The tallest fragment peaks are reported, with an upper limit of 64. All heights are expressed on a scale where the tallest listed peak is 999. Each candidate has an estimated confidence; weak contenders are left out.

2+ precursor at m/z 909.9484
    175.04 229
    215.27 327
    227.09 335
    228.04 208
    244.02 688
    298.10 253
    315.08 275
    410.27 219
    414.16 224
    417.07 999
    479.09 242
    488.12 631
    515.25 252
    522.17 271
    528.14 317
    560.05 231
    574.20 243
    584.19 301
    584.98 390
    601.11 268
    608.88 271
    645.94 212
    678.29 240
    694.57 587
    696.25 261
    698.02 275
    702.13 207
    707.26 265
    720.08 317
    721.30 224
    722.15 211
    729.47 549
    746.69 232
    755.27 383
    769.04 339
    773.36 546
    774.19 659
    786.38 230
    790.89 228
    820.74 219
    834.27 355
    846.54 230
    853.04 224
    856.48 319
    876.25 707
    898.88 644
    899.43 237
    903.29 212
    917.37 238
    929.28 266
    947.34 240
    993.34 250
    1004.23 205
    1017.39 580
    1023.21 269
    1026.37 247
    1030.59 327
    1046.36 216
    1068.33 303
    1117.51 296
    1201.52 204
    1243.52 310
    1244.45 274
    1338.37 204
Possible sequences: {"(ac)-MQDAITAVINSSDVQGK": 0.99}
Modified residues: acetylation on the N-terminus
Molecular formula: C75H127N21O29S
Share of listed intensity explained: 25%
Bond coverage: 7 of 16
Organism: Trichodesmium erythraeum
Identified fragments:
b3 417.07
b4 488.12
b7 773.36
b7-H2O 755.27
y8 834.27
b5-NH3 584.19
y11 1117.51
y3-NH3 315.08
b5 601.11
y9 947.34
y4-NH3 414.16
y10 1046.36
b6 or y14++ 702.13
y12-NH3 1201.52

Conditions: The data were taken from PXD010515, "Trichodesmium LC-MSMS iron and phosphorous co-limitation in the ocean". Organism: Trichodesmium erythraeum IMS101. The sample: strain: IMS101. For digestion, trypsin was used. Spectrometer: Orbitrap Fusion. Low-resolution MS/MS; allow 0.5 m/z on fragment masses.